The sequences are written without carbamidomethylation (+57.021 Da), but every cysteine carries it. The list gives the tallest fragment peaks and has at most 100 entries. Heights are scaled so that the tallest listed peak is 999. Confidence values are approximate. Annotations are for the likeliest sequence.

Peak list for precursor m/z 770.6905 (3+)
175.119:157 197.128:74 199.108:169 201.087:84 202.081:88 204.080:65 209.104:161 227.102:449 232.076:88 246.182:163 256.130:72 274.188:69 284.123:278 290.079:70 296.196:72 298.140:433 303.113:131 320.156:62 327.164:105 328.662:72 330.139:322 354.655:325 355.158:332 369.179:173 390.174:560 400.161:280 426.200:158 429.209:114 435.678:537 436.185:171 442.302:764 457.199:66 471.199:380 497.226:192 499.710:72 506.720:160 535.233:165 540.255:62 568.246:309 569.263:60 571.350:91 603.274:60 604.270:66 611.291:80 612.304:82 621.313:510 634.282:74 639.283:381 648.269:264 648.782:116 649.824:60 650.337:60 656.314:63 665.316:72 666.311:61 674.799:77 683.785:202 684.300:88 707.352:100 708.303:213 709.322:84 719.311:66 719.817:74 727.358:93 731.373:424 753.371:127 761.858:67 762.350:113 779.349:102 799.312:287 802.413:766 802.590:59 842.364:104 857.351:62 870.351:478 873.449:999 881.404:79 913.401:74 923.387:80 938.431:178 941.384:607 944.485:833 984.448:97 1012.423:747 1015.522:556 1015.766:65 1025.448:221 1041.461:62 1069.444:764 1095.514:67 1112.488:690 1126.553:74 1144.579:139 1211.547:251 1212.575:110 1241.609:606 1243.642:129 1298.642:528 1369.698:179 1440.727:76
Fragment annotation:
873.449	y8
944.485	y9
802.413	y7
442.302	y4
1069.444	b13
1012.423	b12
941.384	b11
1241.609	y12
1015.522	y10
435.678	b10²⁺
1298.642	y13
621.313	y12²⁺
870.351	b10
227.102	internal PE
298.140	internal PEA
731.373	y6
639.283	b8
471.199	b11²⁺
355.158	internal AGPE
568.246	b7
799.312	b9
400.161	b9²⁺
284.123	internal GPE
648.269	b15²⁺
683.785	b16²⁺
1369.698	y14
369.179	internal PEAA
199.108	internal PE-CO
535.233	b13²⁺
246.182	y2
209.104	b2
506.720	b12²⁺
1144.579	y11
303.113	internal AAC
571.350	y5
202.081	internal SGG
232.076	internal AC
201.087	internal EA
612.304	y12-H2O²⁺
611.291	a8
923.387	b11-H2O
674.799	b16-H2O²⁺
1440.727	y15
719.817	b17²⁺ isotope
1126.553	y11-H2O
197.128	internal PV
296.196	internal PVV
290.079	internal CE
719.311	b17²⁺
204.080	internal AC-CO
540.255	a7
649.824	y13²⁺
Top candidate: AHSSGGAACAAAGPEAAAACEPVVK
Match confidence: near certain, 99%
PTMs: only the fixed ones
Monoisotopic mass: 2309.0529 Da
Cleavages seen: 17 of 24
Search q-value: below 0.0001
From protein: 2',5'-phosphodiesterase 12 (Pde12, A0A8C2MTM5)
Residues: 99-123
Organism: Cricetulus griseus
Order not fixed by the main ion series: A1-H2, S3-A7, P22-V23, V24-K25

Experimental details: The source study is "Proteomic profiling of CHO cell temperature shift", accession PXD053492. The analysed material came from Cricetulus griseus. The sample: strain: CHO-K1 (monoclonal antibody producing); material: cells; medium: SFM-II; treatment: 37 °C (no shift). The protease used was trypsin. Instrument: Orbitrap Eclipse, HCD.